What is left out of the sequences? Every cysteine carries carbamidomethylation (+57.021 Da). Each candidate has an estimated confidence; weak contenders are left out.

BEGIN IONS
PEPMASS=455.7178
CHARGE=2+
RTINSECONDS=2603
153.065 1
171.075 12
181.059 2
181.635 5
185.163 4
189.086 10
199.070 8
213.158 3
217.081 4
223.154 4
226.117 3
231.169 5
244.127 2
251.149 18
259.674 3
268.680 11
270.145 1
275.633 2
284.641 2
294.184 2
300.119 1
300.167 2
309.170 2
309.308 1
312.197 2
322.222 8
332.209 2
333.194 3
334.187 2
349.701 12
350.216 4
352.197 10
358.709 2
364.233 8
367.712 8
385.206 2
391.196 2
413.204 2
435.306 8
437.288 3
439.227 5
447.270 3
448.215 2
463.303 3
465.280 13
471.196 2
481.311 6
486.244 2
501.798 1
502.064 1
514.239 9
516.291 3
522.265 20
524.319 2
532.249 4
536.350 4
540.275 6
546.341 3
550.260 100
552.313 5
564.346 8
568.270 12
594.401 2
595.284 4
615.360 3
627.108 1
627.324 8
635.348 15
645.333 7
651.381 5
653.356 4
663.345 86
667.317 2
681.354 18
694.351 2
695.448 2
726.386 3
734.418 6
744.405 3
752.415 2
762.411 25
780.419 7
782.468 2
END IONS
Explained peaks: y2 (333.194) | y3 (448.215) | y4 (595.284) | y5 (694.351) | b2 (217.081) | b2-H2O (199.070) | a2 (189.086)
Matches:
1. DTVFDKW (50%)
Neutral mass: 909.421 Da

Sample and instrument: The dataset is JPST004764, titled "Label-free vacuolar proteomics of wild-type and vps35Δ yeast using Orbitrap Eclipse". The analysed material came from Saccharomyces cerevisiae. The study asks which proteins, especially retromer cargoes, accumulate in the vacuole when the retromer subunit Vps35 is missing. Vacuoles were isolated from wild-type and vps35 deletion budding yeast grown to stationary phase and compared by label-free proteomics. Conditions of this sample: strain: BY4741; material: isolated vacuoles; genotype: wild type; time: stationary phase. The digesting enzyme was trypsin. Instrument: Orbitrap Eclipse, HCD.